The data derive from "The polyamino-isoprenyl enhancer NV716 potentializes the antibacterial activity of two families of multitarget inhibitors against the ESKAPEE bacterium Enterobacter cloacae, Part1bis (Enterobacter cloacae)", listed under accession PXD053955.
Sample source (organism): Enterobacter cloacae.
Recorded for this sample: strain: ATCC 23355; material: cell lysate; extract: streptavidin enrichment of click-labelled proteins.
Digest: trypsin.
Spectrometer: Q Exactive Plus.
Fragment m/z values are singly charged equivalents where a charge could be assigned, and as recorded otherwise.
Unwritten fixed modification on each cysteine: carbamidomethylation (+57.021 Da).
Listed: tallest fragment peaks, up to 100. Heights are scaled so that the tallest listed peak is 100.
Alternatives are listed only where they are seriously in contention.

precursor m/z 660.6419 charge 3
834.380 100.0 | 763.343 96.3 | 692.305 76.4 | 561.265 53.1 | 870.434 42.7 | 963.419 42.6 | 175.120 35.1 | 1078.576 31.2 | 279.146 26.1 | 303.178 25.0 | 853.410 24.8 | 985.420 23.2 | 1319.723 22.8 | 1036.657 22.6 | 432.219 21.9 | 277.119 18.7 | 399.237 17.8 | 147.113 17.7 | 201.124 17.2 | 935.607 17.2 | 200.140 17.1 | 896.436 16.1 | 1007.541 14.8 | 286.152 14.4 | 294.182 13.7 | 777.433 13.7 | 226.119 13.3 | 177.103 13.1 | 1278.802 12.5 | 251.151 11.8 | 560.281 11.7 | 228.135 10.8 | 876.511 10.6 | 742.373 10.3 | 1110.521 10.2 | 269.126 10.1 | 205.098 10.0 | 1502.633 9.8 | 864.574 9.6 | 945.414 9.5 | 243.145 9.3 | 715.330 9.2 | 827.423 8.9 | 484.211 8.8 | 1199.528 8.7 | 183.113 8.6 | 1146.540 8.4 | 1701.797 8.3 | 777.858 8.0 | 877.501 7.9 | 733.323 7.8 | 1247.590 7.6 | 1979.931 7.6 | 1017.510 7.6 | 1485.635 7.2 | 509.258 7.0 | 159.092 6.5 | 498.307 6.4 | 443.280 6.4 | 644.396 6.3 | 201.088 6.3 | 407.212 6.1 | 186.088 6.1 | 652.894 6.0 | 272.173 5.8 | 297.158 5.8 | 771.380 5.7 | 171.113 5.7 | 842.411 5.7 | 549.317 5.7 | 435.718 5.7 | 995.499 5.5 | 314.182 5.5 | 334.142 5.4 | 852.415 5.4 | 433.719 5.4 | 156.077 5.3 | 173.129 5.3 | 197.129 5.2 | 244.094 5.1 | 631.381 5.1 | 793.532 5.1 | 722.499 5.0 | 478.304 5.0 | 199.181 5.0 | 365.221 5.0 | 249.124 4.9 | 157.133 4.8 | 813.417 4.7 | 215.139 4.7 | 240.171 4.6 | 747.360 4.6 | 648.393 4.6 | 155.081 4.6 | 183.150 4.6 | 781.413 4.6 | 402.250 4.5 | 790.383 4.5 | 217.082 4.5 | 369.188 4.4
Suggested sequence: NIK(+43.01)VDEAGFEAAMEEQR (prob. 55%) or (+43.01)-NIKVDEAGFEAAMEEQR (prob. 25%)
The site of the modification is ambiguous.
Neutral mass: 1978.904 Da
Fragment ions (first sequence): {"y7": 834.38, "y6": 763.34, "y5": 692.31, "y4": 561.27, "b8": 870.43, "y8": 963.42, "y1": 175.12, "y2": 303.18, "b8-NH3": 853.41, "y3": 432.22, "FE internal": 277.12, "b3": 399.24, "a2": 200.14, "y2-NH3": 286.15, "GF-CO internal": 177.10, "b2": 228.14, "b6": 742.37, "GF internal": 205.10, "y8-H2O": 945.41, "b10": 1146.54, "parent": 1979.93, "b9": 1017.51, "b9++": 509.26, "b4": 498.31, "EA internal": 201.09, "b7++": 407.21, "b8++": 435.72, "GFE internal": 334.14, "b8-H2O": 852.42, "FE-CO internal": 249.12, "b7": 813.42}